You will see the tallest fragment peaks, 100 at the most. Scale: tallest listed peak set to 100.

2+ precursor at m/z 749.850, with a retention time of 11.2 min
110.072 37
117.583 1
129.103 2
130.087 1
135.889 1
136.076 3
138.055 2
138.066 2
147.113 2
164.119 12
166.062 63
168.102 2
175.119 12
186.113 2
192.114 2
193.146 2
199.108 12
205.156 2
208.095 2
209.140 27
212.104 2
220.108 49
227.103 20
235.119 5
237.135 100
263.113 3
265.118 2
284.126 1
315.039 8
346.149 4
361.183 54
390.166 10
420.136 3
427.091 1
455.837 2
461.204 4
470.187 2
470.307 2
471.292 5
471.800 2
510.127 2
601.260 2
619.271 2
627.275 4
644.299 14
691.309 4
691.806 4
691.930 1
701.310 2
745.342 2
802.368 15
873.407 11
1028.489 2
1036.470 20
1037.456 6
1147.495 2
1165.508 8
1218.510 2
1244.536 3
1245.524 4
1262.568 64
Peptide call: VHPEYAGTPADGER (0.99)
Calculated mass: 1497.6848 Da
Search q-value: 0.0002
Protein: Multidrug efflux system protein (NITMOv2_0025, A0A0K2G6J6)
Location: 1071-1084
Species: Nitrospira moscoviensis
Neutral mass: 1497.685 Da
Residues the ladder does not order: V1-H2, P9-D11, G12-E13
Peak annotations:
237.135 b2
1262.568 y12
361.183 y3
110.072 Imm-H
209.140 a2
1036.470 y10
227.103 PE internal
802.368 y8
644.299 y6
175.119 y1
199.108 TP internal
873.407 y9
390.166 PEY internal
1165.508 y11
235.119 HP internal
691.806 y13-NH3^2+
691.309 y13-H2O^2+
627.275 y6-NH3
461.204 PEYA internal
136.076 Imm-Y
1147.495 y11-H2O
619.271 PEYAGT internal
745.342 y7
470.187 PADGE internal
284.126 PAD internal

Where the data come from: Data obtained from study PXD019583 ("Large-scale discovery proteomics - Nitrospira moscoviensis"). Source organism: Nitrospira moscoviensis. Conditions of this sample: strain: M-1; genome: NZ_CP011801.1; material: cells; medium: NOB mineral salts medium with nitrite; setting: membrane bioreactor, steady state; extract: membrane protein fraction (DDM solubilised). Peptides were produced with trypsin as the protease. Data were collected on Q Exactive.